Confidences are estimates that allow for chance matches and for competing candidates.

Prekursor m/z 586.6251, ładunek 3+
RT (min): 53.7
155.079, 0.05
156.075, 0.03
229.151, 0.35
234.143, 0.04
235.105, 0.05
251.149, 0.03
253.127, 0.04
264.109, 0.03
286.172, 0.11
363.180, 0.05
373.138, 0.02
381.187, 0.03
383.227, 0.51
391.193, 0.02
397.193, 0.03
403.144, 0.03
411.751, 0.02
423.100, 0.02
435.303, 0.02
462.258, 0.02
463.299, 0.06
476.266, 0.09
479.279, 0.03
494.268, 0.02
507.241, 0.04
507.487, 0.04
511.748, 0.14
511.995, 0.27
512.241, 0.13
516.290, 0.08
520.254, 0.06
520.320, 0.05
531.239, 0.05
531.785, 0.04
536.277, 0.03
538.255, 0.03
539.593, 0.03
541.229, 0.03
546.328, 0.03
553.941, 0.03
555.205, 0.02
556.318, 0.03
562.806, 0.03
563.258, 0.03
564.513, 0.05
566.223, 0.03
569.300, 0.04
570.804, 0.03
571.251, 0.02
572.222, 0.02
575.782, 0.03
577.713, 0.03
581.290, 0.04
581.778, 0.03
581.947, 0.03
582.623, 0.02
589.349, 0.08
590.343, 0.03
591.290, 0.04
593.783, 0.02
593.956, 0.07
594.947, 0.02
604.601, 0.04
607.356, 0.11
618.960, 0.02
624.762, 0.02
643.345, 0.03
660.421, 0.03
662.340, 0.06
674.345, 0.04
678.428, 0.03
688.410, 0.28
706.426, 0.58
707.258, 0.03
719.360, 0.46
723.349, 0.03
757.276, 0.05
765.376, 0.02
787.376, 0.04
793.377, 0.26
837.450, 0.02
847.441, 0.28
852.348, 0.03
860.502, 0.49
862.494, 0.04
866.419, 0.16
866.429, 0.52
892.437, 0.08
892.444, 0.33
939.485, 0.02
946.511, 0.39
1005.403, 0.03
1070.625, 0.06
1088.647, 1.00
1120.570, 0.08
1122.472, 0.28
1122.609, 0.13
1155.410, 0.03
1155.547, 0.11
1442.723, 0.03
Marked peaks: y2 +SK 234.14, y4 +DL 462.26, y6 +AE 662.34, y7 +G 719.36, y8 +F 866.43, b7 793.38, b7^2 397.19, b8 +V 892.44, b9-NH3^2 511.75, b11-NH3^2 575.78, a7 765.38, int GAED 373.14, int DTAD 403.14
Possible sequences:
* VKDTADYVFGAEDLSK (90%)
Modifications: none | Calculated monoisotopic mass: 1756.8519 Da | Bond coverage: 6 of 15 | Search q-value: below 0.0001 | Source protein: Large ribosomal subunit protein uL1 (rpl1, A0A1N5SI58) | Position in protein: 69-84 | Measured neutral mass: 1756.853 Da | Residues whose order the peaks leave open: V1-Y7, A11-E12, D13-L14, S15-K16

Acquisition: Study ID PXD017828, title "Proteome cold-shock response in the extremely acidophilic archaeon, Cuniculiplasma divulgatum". The biological material was derived from Cuniculiplasma divulgatum. Conditions of this sample: strain: S5 (JCM 30642T); material: cells; medium: modified DSMZ medium 88. Protease for the digest: trypsin.